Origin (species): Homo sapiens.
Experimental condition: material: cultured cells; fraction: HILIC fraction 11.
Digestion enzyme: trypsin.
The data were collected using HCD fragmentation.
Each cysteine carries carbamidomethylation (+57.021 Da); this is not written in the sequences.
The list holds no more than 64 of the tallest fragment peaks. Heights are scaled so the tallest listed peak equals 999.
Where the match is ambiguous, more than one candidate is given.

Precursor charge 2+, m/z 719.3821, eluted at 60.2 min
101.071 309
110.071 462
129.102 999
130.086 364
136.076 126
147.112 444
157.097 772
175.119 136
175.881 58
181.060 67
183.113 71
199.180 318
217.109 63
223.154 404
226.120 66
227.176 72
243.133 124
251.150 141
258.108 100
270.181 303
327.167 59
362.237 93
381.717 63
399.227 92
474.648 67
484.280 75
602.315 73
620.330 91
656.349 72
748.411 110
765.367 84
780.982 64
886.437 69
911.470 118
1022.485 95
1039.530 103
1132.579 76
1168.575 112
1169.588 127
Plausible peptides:
* [Carbamyl]-LLEQYKEESKK	99%
Mods: carbamylation on the N-terminus; Chemical formula: C63H104N16O22; Calculated monoisotopic mass: 1436.7511 Da; Share of listed intensity explained: 63%; Backbone bonds with an ion: 8 of 10; Protein match: Heterogeneous nuclear ribonucleoprotein U (HNRNPU, Q00839); Protein positions: 665-675; Residues whose order the peaks leave open: S9-K10
Assigned peaks: 147.112 [y1], 362.237 [y3], 620.330 [y5], 748.411 [y6], 911.470 [y7], 1039.530 [y8], 1168.575 [y9], 157.097 [b1], 270.181 [b2], 399.227 [b3], 130.086 [y1-NH3], 602.315 [y5-H2O], 129.102 [a1], 243.133 [int. LE], 258.108 [int. EQ], 101.071 [Imm-Q], 136.076 [Imm-Y], 1169.588 [y9 13C]